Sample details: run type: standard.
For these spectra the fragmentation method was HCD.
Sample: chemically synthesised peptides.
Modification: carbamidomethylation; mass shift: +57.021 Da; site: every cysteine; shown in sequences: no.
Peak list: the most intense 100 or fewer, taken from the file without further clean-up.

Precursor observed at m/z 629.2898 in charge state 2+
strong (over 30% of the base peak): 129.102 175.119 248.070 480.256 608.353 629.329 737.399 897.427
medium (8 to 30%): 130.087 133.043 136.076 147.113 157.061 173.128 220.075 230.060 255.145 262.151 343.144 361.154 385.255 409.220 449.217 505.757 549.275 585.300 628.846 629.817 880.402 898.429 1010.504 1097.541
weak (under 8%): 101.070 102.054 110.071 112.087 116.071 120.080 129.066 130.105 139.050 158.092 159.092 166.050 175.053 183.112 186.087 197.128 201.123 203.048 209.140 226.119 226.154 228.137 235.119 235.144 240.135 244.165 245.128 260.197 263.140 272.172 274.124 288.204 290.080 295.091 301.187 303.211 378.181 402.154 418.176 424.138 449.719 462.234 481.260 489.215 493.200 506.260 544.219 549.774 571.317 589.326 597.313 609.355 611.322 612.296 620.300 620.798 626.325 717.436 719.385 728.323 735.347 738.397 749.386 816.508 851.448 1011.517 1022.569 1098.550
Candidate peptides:
  CSLCEKAFSR | 99%
Calculated monoisotopic mass: 1256.5642 Da | Explained intensity: 52% | Bond coverage: 9 of 9
Explained peaks:
y1+ +R: 175.119
y2+ +S: 262.151
y3+ +F: 409.220
y4+ +A: 480.256
y5+ +K: 608.353
y6+ +E: 737.399
y7+ +C: 897.427
y7++: 449.217
y8+ +L: 1010.504
y8++: 505.757
y9+ +S: 1097.541
y9++: 549.275
b2+ +CS: 248.070
b3+ +L: 361.154
y1-NH3+: 158.092
y2-NH3+: 245.128
y6-H2O+: 719.385
y7-NH3+: 880.402
b2-H2O+: 230.060
b3-H2O+: 343.144
a1+: 133.043
a2+: 220.075
int(SL-CO): 173.128
int(SL-H2O): 183.112
int(SL): 201.123
int(LC): 274.124
int(CE): 290.080
int(CEK): 418.176
int(CEKA): 489.215
Imm-E: 102.054
Imm-R-NH3: 112.087
Imm-F: 120.080
y7++ M+1: 449.719
y4+ M+1: 481.260
y8++ M+1: 506.260
y9++ M+1: 549.774
y5+ M+1: 609.355
y6+ M+1: 738.397
y7+ M+1: 898.429
y9+ M+1: 1098.550